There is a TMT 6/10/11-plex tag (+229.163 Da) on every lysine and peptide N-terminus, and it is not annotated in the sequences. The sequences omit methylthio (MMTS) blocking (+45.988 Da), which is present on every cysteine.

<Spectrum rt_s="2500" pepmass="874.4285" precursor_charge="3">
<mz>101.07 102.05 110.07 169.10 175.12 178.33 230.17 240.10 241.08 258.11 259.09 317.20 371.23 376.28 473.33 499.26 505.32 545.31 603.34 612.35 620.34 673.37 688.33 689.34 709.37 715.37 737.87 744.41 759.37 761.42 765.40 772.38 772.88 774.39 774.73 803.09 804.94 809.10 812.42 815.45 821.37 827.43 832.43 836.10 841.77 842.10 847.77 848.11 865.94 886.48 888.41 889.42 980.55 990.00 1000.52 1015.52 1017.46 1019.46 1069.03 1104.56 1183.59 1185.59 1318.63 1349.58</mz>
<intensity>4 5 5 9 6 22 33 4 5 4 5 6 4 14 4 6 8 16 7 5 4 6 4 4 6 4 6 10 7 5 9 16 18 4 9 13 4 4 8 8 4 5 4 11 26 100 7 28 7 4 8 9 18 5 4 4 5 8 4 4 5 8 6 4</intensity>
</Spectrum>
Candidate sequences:
1. SLDGAAAAESTDRS[+79.9663]PRPTSAPAIA: 90%
PTMs: phosphorylation on S14; Molecular formula: C103[13C]4H179N31[15N]O42P; Error: -2.3 ppm; Explained intensity: 35%; Bond coverage: 11 of 23; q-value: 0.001; Protein: Protein 4.1 (Epb41, P48193); Protein positions: 543-566; Taxon: Mus musculus; Peptide ends: one end was not made by the enzyme
Peaks accounted for: y4 = 371.23, y10 = 980.55, b1 = 317.20, b3 = 545.31, b5 = 673.37, b6 = 744.41, b7 = 815.45, b8 = 886.48, b9 = 1015.52, b12 = 1318.63, b13++ = 737.87, b14++ = 821.37, y12-H3PO4++ = 603.34, y21-H3PO4++ = 990.00, b11-H2O = 1185.59, b14-H3PO4++ = 772.38, precursor-H3PO4+++ = 841.77, imm(E) = 102.05, cleaved tag = 230.17, b14-H3PO4++ isotope = 772.88

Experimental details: The analysed material came from Mus musculus. Sample details: strain: C57BL/6J; material: quadriceps muscle; extract: TiO2 phosphopeptide enrichment (acetyl-lysine flow-through); sex: female; mixed groups: young, aged, aged + Corylin, pooled reference. Proteins were subjected to digestion with trypsin. The experiment used Orbitrap Fusion Lumos as its mass spectrometer.